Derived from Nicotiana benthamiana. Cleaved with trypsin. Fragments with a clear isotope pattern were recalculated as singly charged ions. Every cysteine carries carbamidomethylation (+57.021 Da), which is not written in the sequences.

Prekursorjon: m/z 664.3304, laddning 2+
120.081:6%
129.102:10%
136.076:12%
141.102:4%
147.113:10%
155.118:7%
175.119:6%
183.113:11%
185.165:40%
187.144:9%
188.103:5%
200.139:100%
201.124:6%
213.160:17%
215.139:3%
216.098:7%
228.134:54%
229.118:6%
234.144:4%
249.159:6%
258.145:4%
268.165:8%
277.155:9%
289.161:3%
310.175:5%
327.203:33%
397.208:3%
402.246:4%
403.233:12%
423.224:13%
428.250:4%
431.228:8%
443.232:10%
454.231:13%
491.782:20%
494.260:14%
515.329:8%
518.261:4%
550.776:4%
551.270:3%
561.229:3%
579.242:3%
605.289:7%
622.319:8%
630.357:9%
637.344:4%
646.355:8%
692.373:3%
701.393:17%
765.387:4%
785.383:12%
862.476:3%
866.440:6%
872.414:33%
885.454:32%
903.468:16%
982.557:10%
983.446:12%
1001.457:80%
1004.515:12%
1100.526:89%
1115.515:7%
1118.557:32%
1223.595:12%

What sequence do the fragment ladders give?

The precursor has m/z 664.3304 and charge 2+, which gives a neutral mass of 1326.646 Da.

Reading the y ions from the C-terminus, with water plus a proton (19.018) as the start:
y1 147.113: +128.095 = K
y3 423.224: +276.111 = a gap that could be E + F
y4 494.260: +71.036 = A
y5 622.319: +128.059 = Q
y6 785.383: +163.064 = Y
y7 872.414: +87.031 = S
y8 1001.457: +129.043 = E
y9 1100.526: +99.069 = V
The last y ion falls 227.13 short of MH+, which corresponds to a gap that could be A + R, or L/I + N, or Q + V

Series: b; read from: N-terminus; start: a proton (1.007):
b2 228.134: +227.127 = a gap that could be A + R, or L/I + N, or Q + V
b3 327.203: +99.069 = V

Putting the steps together: [227.127]VESYQA[276.111]K. This is not a full sequence.

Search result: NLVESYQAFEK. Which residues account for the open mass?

NL weighs 227.127, for the gap of 227.127.
FE weighs 276.111, for the gap of 276.111.
Calculated mass 1326.646 Da; observed 1326.646 Da.

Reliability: firm
Annotated peaks: 147.11: y1 +K, 423.22: y3 +FE, 494.26: y4 +A, 622.32: y5 +Q, 785.38: y6 +Y, 872.41: y7 +S, 1001.46: y8 +E, 1100.53: y9 +V, 228.13: b2 +NL, 327.20: b3 +V, 129.10: y1-H2O, 258.15: y2-H2O, 605.29: y5-NH3, 983.45: y8-H2O, 310.18: b3-NH3, 200.14: a2, 185.17: internal LV-CO, 201.12: internal VE-CO, 213.16: internal LV, 229.12: internal VE, 120.08: immonium F, 136.08: immonium Y